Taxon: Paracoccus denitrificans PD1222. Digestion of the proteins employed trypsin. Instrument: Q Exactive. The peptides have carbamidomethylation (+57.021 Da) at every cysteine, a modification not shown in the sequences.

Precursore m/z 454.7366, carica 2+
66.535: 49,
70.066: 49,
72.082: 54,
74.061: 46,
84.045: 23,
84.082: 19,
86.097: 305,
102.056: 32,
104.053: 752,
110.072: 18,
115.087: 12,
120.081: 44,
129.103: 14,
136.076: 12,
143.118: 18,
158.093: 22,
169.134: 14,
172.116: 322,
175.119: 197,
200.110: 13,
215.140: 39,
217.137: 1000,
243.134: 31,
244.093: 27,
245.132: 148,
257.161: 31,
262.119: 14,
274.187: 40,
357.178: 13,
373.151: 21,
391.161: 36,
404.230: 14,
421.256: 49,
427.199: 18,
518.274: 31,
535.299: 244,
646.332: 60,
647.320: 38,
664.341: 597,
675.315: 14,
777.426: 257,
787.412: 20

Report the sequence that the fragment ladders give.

With m/z 454.7366 and charge 2+, the precursor has a neutral mass of 907.459 Da.

Series: y; read from: C-terminus; start: water plus a proton (19.018):
y1 175.119: +156.101 = R
y2 274.187: +99.068 = V
y3 421.256: +147.069 = F
y4 535.299: +114.043 = N
y5 664.341: +129.042 = E
y6 777.426: +113.085 = L/I
Whole peptide (MH+) minus the last y ion: 131.04 = M

The matched sequence, MLENFVR, has a theoretical mass of 907.459 Da. The masses do not tell L from I, so that choice is not read from the ladders.

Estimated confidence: firm
Annotated peaks: 72.082: imm(V); 84.045: imm(E-H2O); 86.097: imm(L/I); 102.056: imm(E); 104.053: imm(M); 120.081: imm(F); 158.093: y1-NH3; 175.119: y1; 215.140: internal-LE-CO; 217.137: a2; 243.134: internal-LE; 244.093: internal-EN; 245.132: b2; 257.161: y2-NH3; 262.119: internal-NF; 274.187: y2; 357.178: internal-LEN; 373.151: internal-ENF-H2O; 391.161: internal-ENF; 404.230: y3-NH3; 421.256: y3; 518.274: y4-NH3; 535.299: y4; 646.332: y5-H2O; 647.320: y5-NH3; 664.341: y5; 777.426: y6